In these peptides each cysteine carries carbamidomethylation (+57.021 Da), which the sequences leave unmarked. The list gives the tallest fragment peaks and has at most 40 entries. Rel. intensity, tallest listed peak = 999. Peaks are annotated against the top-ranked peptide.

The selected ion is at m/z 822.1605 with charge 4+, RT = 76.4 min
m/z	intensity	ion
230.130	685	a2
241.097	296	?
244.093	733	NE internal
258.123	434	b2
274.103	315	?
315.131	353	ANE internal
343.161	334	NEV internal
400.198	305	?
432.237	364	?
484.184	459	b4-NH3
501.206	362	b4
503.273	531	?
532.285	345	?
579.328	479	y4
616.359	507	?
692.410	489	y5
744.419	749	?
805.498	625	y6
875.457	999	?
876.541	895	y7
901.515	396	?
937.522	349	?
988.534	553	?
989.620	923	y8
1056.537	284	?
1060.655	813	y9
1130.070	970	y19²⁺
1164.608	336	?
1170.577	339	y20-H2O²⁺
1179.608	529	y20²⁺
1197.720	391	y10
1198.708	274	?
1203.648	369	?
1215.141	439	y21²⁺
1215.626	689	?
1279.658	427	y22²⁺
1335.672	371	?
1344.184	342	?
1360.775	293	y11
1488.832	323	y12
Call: WANEVQEAVSSDNHMVQYHALALLYQIR (confidence 99%)
Matched intensity: 57%
Bond coverage: 15 of 27
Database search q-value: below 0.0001
Measured neutral mass: 3284.613 Da
Order taken from the database: W1-A2, N3-E4, V5-Q6, S10-V16, Y25-R28

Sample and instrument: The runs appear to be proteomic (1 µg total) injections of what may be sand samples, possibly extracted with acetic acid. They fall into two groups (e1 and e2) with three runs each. Digestion: trypsin. The data were collected using HCD fragmentation.